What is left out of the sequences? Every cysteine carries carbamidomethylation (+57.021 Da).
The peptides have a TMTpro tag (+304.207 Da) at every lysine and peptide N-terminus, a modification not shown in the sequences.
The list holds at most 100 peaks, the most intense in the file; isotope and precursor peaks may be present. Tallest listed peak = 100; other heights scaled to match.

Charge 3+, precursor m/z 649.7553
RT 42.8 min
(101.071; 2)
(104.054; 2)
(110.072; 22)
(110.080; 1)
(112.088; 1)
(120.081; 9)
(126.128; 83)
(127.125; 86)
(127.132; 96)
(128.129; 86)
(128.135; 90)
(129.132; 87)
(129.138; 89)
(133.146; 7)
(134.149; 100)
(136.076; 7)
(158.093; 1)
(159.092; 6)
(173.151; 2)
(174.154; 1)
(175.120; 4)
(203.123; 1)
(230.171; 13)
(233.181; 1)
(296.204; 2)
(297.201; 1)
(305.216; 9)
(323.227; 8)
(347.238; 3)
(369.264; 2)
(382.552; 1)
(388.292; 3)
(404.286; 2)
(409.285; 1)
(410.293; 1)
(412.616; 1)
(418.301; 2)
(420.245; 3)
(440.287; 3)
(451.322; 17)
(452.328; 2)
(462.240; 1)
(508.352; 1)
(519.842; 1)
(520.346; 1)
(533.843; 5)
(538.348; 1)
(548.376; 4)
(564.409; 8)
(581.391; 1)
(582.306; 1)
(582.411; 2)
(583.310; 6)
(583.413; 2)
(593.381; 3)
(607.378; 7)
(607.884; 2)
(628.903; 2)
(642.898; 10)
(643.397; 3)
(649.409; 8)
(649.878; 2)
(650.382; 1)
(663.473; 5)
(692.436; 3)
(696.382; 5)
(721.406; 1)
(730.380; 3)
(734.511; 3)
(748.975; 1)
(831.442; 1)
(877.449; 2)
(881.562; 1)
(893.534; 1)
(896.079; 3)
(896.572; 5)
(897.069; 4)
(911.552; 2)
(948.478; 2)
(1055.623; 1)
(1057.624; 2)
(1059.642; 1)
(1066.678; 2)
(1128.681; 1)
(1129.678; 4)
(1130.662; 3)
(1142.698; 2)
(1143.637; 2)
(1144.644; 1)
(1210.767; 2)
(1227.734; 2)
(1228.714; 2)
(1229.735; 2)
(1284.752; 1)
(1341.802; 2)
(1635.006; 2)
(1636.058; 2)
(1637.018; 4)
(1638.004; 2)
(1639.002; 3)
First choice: KLSEFAVLK
Confidence: high, 99%
Modified residues: only the fixed ones
Precursor error: +2.8 ppm
Matched intensity: 80%
Cleavages seen: 6 of 8
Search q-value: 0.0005
Protein: Nesprin-1 (Syne1, Q6ZWR6)
Protein's organism: Mus musculus
Observed mass: 1946.244 Da
Matched peaks: 120.081 F immonium, 126.128 reporter ion, 127.125 reporter ion, 127.132 reporter ion, 128.129 reporter ion, 128.135 reporter ion, 129.132 reporter ion, 129.138 reporter ion, 133.146 reporter ion, 134.149 reporter ion, 305.216 whole tag, 369.264 b1^2, 451.322 y1, 452.328 y1 isotope, 533.843 b4^2, 564.409 y2, 607.378 b5^2, 607.884 b5^2 isotope, 642.898 b6^2, 643.397 b6^2 isotope, 663.473 y3, 692.436 b7^2, 734.511 y4, 748.975 b8^2, 1066.678 b4

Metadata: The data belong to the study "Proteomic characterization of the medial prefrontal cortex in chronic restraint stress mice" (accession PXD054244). Source organism: Mus musculus. Sample details: material: medial prefrontal cortex. The digest was prepared with trypsin. These spectra were measured on Orbitrap Fusion Lumos.